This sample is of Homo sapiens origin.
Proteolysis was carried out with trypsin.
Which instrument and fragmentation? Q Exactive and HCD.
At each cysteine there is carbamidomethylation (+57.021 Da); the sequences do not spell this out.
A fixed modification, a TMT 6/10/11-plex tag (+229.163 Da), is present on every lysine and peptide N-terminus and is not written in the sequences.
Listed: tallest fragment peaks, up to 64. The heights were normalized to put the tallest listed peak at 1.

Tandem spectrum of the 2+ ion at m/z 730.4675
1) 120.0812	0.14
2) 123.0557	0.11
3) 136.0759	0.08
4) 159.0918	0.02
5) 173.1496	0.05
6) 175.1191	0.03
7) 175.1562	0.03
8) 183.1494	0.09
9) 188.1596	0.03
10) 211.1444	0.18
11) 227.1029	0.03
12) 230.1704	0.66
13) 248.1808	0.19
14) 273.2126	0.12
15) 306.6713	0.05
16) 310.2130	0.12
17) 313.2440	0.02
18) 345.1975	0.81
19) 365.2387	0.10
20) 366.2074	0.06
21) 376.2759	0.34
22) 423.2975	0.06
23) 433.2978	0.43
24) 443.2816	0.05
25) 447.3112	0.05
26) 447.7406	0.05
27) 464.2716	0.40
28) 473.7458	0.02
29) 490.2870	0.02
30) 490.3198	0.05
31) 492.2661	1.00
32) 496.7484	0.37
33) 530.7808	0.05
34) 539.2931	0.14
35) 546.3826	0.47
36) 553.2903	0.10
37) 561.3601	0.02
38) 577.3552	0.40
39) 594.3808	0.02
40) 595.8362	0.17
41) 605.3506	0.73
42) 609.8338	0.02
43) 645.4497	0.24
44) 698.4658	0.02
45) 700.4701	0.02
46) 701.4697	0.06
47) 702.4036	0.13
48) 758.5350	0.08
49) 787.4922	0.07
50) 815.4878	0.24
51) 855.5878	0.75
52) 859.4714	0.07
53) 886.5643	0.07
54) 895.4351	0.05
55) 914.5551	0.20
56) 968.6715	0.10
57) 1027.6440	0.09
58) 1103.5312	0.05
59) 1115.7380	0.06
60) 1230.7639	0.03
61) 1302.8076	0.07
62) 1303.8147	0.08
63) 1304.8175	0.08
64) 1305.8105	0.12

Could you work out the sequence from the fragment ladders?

The precursor sits at m/z 730.4675 with charge 2+, so the neutral mass is 1458.920 Da.

The y series is read from the C-terminus and starts from water plus a proton (19.018):
y1 376.2759: +357.2581 = K(+229.16)
y2 433.2978: +57.0219 = G
y3 546.3826: +113.0848 = L/I
y4 645.4497: +99.0671 = V
y5 758.5350: +113.0853 = L/I
y6 855.5878: +97.0528 = P
y7 968.6715: +113.0837 = L/I
y8 1115.7380: +147.0665 = F
Difference between MH+ and the last y ion: 344.19 = D with the terminal +229.16

b series (read from the N-terminus; start 1.007, a proton):
b1 345.1975: +344.1902 = D with the terminal +229.16
b2 492.2661: +147.0686 = F
b3 605.3506: +113.0845 = L/I
b4 702.4036: +97.0530 = P
b5 815.4878: +113.0842 = L/I
b6 914.5551: +99.0673 = V
b7 1027.6440: +113.0889 = L/I
From the final b ion to the full peptide (MH+, water subtracted): 414.27 = perhaps G + K(+229.16) (order unknown)

With a calculated mass of 1458.922 Da, DFLPLVLGK is the matched peptide. Note that the steps do not separate L from I.

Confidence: 99%
Interpreted peaks:
376.2759 → y1 +K
433.2978 → y2 +G
546.3826 → y3 +L
645.4497 → y4 +V
758.5350 → y5 +L
855.5878 → y6 +P
968.6715 → y7 +L
1115.7380 → y8 +F
345.1975 → b1 +D
492.2661 → b2 +F
605.3506 → b3 +L
702.4036 → b4 +P
815.4878 → b5 +L
914.5551 → b6 +V
1027.6440 → b7 +L
464.2716 → a2
577.3552 → a3
787.4922 → a5
886.5643 → a6
183.1494 → internal LP-CO
211.1444 → internal LP
310.2130 → internal PLV
423.2975 → internal LPLV
120.0812 → immonium F
230.1704 → tag ion